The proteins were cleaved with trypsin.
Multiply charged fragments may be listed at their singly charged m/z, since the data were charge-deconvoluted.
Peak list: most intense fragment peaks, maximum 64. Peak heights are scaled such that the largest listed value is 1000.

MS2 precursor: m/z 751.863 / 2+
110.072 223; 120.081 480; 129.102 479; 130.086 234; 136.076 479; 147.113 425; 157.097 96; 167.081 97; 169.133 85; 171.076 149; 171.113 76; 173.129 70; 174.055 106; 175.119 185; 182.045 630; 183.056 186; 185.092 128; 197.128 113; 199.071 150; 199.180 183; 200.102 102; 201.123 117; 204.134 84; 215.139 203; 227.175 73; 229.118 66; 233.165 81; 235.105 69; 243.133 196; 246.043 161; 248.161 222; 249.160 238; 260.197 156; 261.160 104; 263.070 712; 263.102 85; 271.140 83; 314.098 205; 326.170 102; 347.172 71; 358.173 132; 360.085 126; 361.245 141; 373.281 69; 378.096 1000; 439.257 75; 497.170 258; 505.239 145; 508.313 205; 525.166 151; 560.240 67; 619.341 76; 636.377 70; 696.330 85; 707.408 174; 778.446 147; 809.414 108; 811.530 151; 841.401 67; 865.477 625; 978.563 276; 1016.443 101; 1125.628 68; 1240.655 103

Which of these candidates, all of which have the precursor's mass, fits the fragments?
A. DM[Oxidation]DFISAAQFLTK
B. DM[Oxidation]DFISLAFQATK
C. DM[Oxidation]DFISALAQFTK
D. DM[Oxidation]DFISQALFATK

Answer A: DM[Oxidation]DFISAAQFLTK.

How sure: firm
Explained peaks: 147.113 y1 | 248.161 y2 | 361.245 y3 | 508.313 y4 | 636.377 y5 | 707.408 y6 | 778.446 y7 | 865.477 y8 | 978.563 y9 | 1125.628 y10 | 1240.655 y11 | 263.070 b2 | 378.096 b3 | 525.166 b4 | 129.102 y1-H2O | 130.086 y1-NH3 | 619.341 y5-NH3 | 199.071 b2-CH4SO | 314.098 b3-CH4SO | 360.085 b3-H2O | 497.170 a4 | 173.129 int IS-CO | 197.128 int LT-H2O | 200.102 int AQ | 201.123 int IS | 215.139 int LT | 233.165 int FI-CO | 235.105 int DF-CO | 261.160 int FI | 263.102 int DF | 271.140 int AAQ | 347.172 int AQF | 358.173 int SAAQ | 120.081 F immonium